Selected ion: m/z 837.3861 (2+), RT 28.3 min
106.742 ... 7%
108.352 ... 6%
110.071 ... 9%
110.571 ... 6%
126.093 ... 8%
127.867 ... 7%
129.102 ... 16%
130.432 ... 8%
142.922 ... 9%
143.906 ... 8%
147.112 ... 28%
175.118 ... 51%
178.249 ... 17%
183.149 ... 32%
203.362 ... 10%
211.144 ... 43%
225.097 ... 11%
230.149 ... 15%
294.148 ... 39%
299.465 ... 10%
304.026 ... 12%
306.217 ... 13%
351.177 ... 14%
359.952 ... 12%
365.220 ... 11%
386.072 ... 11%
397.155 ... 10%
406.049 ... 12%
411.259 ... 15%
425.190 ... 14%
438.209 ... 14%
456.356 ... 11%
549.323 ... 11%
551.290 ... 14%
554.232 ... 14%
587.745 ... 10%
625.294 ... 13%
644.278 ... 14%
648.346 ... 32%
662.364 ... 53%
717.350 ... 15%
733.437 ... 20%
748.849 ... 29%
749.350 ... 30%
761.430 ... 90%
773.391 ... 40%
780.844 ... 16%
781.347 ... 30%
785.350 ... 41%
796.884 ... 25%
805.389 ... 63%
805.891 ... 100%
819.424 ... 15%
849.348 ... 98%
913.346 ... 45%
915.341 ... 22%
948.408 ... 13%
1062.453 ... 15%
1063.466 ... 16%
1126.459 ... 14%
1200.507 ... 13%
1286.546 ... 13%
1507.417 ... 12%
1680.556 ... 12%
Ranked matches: {"LPLSHNVPM(+15.99)DEMM(+15.99)K": "95%"}
PTMs: oxidation on M9 and oxidation on M13
Mass error: -2.8 ppm
Share of listed intensity explained: 63%
Cleavages seen: 10 of 13
Observed mass: 1672.758 Da
Stretches of unproven order: L3-S4, P8-D10
Ions assigned: 805.891 prec-CH4SO^2+ iso1; 849.348 y7-CH4SO; 761.430 b7; 805.389 prec-CH4SO^2+; 662.364 b6; 913.346 y7; 211.144 b2; 294.148 y2; 648.346 int. PLSHNV; 183.149 a2; 749.350 y13-CH4SO^2+ iso1; 748.849 y13-CH4SO^2+; 147.112 y1; 733.437 a7; 1063.466 y9-CH4SO iso1; 780.844 y13^2+; 129.102 y1-H2O; 230.149 y2-CH4SO; 1062.453 y9-CH4SO; 411.259 b4; 1126.459 y9; 425.190 y3; 438.209 int. SHNV; 554.232 y4; 351.177 int. HNV; 1286.546 y11-CH4SO; 625.294 b11^2+; 306.217 b3-H2O; 110.071 imm. H

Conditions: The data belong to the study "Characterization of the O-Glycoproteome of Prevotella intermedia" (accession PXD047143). Derived from Prevotella intermedia ATCC 25611 = DSM 20706. Conditions of this sample: strain: ATCC 25611. Digestion enzyme: trypsin. Measurements were performed with Orbitrap Fusion Lumos as the instrument.